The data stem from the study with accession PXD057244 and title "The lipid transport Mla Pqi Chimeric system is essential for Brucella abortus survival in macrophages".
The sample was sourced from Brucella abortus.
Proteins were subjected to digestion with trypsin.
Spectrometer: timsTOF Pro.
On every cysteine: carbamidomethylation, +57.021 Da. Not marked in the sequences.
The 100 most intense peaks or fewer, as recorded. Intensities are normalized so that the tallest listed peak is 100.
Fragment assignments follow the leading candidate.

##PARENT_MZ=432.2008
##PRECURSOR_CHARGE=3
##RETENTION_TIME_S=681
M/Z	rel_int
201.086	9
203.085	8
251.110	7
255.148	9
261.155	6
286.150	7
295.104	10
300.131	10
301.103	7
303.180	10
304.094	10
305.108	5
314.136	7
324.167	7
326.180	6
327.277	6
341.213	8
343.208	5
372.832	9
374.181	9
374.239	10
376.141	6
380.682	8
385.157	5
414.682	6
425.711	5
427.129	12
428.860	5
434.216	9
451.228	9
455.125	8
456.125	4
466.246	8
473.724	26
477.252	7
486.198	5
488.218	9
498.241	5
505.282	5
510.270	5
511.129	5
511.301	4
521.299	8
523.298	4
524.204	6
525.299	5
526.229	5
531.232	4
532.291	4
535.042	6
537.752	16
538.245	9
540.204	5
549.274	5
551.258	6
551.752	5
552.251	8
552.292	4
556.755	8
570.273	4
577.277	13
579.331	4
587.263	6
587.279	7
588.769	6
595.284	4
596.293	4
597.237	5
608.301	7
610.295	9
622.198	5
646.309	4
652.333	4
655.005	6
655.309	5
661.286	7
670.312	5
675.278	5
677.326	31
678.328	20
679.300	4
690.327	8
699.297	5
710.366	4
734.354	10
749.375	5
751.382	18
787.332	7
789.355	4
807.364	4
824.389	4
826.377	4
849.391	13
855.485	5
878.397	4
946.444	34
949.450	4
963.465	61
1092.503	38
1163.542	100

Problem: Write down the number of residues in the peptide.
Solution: 10 residues in total.

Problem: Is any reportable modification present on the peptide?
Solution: No reportable modification.

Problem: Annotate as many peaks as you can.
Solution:
201.086	int AE
203.085	b(2)
286.150	y(2)-NH3
303.180	y(2)
466.246	y(3)
473.724	y(7)-NH3++
537.752	y(8)-H2O++
538.245	y(8)-NH3++
577.277	y(4)-H2O
595.284	y(4)
734.354	y(5)-NH3
751.382	y(5)
789.355	int PDREYQ
849.391	y(6)-NH3
946.444	y(7)-NH3
963.465	y(7)
1092.503	y(8)
1163.542	y(9)

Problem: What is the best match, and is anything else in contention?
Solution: MAEPDREYQR (0.99)

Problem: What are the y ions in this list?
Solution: y2, y3, y4, y5, y7, y8 and y9.

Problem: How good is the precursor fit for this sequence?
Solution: A theoretical m/z of 432.1997 puts the error at +2.6 ppm.

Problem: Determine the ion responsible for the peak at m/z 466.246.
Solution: That peak, m/z 466.246, is y(3): the last 3 residues (YQR), charge 1+.